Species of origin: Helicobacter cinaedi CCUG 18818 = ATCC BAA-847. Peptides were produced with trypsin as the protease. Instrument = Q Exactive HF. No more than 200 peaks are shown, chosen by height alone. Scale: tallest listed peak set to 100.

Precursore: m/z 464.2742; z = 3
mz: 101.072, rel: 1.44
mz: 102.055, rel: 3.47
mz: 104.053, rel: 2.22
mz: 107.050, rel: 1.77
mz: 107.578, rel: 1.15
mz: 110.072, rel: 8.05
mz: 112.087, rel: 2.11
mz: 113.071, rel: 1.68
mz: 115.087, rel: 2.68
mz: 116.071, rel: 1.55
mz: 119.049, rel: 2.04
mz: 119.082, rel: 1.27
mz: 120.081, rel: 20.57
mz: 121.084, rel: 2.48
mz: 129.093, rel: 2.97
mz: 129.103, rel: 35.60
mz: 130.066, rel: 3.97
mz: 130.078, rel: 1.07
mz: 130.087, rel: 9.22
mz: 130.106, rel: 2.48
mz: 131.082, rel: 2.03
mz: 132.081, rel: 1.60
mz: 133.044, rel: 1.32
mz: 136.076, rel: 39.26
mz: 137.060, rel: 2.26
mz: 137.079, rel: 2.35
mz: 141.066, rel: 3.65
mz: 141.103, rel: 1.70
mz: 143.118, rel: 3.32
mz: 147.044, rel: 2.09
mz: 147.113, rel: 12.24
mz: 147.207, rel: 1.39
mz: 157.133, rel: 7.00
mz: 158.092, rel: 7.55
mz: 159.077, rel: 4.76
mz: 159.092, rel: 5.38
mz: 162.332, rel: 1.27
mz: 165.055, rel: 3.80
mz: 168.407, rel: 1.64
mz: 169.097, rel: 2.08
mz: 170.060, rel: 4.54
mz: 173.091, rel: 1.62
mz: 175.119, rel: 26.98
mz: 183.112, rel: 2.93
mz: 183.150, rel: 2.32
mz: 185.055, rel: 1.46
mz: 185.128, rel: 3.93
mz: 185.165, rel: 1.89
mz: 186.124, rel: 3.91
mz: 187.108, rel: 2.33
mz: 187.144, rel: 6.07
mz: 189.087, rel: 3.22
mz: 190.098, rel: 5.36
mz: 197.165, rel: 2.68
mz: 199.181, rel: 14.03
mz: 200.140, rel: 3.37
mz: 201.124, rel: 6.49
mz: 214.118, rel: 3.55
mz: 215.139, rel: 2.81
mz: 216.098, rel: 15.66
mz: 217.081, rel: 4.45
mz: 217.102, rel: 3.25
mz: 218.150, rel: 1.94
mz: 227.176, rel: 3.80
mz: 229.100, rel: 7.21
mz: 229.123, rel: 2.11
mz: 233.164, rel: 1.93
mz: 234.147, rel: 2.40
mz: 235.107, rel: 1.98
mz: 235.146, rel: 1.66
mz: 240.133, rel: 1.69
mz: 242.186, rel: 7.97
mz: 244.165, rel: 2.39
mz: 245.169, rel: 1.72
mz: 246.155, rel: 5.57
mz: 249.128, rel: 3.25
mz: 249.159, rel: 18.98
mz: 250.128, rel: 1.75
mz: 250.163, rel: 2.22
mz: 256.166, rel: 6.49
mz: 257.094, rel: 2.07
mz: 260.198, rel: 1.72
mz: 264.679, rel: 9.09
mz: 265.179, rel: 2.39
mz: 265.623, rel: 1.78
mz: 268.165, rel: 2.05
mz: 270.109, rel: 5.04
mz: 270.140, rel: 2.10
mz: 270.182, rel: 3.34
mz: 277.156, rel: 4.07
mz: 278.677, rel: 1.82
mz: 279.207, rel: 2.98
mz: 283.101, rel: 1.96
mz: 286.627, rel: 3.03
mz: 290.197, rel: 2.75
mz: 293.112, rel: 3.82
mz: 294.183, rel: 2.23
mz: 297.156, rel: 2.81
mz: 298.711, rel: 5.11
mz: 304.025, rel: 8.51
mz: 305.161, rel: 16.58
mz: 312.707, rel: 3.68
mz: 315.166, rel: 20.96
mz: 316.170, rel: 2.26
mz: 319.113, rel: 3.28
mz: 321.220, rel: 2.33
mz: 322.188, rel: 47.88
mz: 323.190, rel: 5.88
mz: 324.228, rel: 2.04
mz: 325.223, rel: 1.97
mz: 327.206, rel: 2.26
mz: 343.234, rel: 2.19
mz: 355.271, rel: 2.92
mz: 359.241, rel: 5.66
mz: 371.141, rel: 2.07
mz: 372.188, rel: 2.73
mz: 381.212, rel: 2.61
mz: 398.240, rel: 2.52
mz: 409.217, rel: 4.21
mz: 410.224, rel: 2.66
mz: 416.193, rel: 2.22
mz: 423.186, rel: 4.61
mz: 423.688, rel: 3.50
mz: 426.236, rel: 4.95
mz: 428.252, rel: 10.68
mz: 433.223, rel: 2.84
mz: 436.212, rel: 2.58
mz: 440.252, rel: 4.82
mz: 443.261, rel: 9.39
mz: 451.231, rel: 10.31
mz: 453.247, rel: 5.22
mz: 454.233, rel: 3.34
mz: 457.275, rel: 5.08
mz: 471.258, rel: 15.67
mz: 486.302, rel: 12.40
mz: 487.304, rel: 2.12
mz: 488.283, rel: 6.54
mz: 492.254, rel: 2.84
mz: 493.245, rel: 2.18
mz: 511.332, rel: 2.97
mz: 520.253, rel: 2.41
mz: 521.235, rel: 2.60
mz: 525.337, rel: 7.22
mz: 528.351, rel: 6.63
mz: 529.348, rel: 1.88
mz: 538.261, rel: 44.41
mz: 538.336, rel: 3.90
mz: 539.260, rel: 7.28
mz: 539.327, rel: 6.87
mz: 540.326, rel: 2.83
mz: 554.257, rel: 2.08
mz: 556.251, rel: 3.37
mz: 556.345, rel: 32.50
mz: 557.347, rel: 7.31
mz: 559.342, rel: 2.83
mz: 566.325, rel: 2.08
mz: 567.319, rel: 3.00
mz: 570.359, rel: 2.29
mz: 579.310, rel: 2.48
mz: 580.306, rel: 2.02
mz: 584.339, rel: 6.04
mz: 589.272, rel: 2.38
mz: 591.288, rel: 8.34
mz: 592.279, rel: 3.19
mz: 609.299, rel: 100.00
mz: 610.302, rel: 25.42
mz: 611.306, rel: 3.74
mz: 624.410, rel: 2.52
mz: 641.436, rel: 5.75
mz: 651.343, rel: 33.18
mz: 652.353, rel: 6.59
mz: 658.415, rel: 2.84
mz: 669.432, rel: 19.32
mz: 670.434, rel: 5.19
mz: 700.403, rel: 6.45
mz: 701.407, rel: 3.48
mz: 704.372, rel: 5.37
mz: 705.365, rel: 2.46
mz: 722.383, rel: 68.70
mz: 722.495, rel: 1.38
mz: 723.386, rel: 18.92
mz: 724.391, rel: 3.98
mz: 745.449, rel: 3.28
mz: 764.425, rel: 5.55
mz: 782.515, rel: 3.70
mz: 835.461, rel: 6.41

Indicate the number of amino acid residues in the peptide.
The peptide has 12 residues.

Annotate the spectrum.
175.12: y1 +R; 322.19: y2 +F; 451.23: y3 +E; 538.26: y4 +S; 609.30: y5 +A; 722.38: y6 +I; 835.46: y7 +L; 242.19: b2 +IK; 343.23: b3 +T; 457.28: b4 +N; 556.35: b5 +V; 278.68: b5 2+; 669.43: b6 +L; 782.52: b7 +I; 158.09: y1-NH3; 305.16: y2-NH3; 433.22: y3-H2O; 520.25: y4-H2O; 521.24: y4-NH3; 591.29: y5-H2O; 704.37: y6-H2O; 325.22: b3-H2O; 440.25: b4-NH3; 538.34: b5-H2O; 528.35: a5; 641.44: a6; 131.08: int(AS-CO); 141.07: int(AS-H2O); 157.13: int(IA-CO); 159.08: int(AS); 185.13: int(IA); 186.12: int(NV-CO); 189.09: int(SE-CO); 199.18: int(LI-CO); 214.12: int(NV); 216.10: int(TN); 217.08: int(SE); 227.18: int(LI); 297.16: int(TNV-H2O); 315.17: int(TNV); 428.25: int(TNVL); 443.26: int(KTNV); 102.06: E immonium; 112.09: R-NH3 immonium; 120.08: F immonium; 121.08: F immonium 13C; 217.10: int(TN) 13C; 316.17: int(TNV) 13C; 323.19: y2 13C; 539.26: y4 13C; 557.35: b5 13C; 610.30: y5 13C; 611.31: y5 13C2; 670.43: b6 13C; 723.39: y6 13C; 724.39: y6 13C2

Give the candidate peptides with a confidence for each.
1) IKTNVLIASEFR (0.98)